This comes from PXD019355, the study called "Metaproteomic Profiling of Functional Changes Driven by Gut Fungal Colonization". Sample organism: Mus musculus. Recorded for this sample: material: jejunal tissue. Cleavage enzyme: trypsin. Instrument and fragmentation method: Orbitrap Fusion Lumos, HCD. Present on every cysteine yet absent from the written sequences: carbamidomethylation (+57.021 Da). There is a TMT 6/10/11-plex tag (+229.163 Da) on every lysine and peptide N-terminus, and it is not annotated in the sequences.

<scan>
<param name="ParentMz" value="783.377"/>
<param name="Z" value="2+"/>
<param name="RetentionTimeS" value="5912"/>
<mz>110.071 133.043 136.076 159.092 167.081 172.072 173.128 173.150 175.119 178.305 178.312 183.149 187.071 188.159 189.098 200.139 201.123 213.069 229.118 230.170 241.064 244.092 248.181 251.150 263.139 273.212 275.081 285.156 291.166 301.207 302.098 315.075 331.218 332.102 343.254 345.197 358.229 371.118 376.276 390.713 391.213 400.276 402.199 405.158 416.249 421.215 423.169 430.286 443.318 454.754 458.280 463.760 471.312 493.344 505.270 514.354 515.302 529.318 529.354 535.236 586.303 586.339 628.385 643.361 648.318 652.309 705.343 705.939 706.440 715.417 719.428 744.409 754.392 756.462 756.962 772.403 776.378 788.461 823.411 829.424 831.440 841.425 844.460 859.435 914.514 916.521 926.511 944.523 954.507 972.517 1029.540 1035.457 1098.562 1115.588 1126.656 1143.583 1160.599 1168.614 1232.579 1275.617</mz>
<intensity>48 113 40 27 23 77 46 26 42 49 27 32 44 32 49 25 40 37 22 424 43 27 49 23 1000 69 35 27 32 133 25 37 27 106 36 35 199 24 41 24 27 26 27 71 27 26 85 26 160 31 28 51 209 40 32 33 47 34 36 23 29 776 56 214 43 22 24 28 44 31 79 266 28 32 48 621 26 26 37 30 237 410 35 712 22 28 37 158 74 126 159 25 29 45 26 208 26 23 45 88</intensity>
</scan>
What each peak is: 133.043 = C(cam) immonium, 172.072 = int GN, 173.128 = int SI-28, 187.071 = int GE, 201.123 = int SI, 229.118 = int ID, 230.170 = cleaved tag, 263.139 = y2, 273.212 = a1, 275.081 = int NC, 285.156 = int IGN, 301.207 = b1, 302.098 = int DGE, 332.102 = int GNC, 358.229 = b2, 405.158 = y3-18, 423.169 = y3, 443.318 = a3, 471.312 = b3, 586.339 = b4, 643.361 = b5, 744.409 = a6, 754.392 = b6-18, 772.403 = b6, 831.440 = a7, 841.425 = b7-18, 859.435 = b7, 944.523 = a8, 954.507 = b8-18, 972.517 = b8, 1029.540 = b9, 1115.588 = a10, 1143.583 = b10
Top hit: AGIDGESIGNCPF
Reliability: 99%
Alternative assignments: nothing close
Mods: only the fixed ones
Elemental formula: C64[13C]4H105N16[15N]O23S
Intensity explained: 75%
Bond coverage: 11 of 12
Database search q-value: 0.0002
Protein: Chloride intracellular channel protein 5 (Clic5, Q8BXK9)
Taxon: Mus musculus
Precursor neutral mass: 1564.739 Da